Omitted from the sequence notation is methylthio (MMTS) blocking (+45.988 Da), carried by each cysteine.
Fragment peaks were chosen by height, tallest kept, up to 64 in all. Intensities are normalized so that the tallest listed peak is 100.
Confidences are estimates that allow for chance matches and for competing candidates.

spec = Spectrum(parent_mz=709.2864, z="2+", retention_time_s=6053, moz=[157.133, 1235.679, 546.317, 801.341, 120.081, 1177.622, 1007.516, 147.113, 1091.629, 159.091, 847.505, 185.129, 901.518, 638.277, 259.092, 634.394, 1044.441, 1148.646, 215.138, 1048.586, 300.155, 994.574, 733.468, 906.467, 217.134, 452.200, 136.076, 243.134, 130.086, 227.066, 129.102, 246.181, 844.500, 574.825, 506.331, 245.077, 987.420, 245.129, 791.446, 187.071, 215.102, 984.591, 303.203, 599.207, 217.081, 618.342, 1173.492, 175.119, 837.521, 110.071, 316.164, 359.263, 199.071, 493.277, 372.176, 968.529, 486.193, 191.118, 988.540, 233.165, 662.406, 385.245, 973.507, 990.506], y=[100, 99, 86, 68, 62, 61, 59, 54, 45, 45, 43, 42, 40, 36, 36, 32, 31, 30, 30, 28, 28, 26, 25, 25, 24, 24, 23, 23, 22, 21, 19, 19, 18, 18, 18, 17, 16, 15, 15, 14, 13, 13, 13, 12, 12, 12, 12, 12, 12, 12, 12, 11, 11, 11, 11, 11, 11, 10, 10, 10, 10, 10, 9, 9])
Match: EDEGWYWCGVK
Match probability: 99%
Not ruled out: none found
Modifications: only the fixed ones | Formula: C64H84N14O19S2 | Share of listed intensity explained: 26% | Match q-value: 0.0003 | Protein match: Polymeric immunoglobulin receptor (Pigr, P15083) | Position in protein: 539-549 | Taxon: Rattus norvegicus | Observed mass: 1416.558 Da
Explained peaks:
147.113  y1
246.181  y2
303.203  y3
452.200  y4
638.277  y5
801.341  y6
987.420  y7
1044.441  y8
1173.492  y9
245.077  b2
129.102  y1-H2O
130.086  y1-NH3
227.066  b2-H2O
599.207  b5-H2O
217.081  a2
136.076  imm. Y
159.091  imm. W

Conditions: This sample is of Rattus norvegicus origin. Conditions of this sample: strain: BXH6 recombinant inbred; material: liver; genotype: Tuft1 nonsense mutant. Digestion of the proteins employed trypsin. Measured on Orbitrap Exploris 480 (HCD).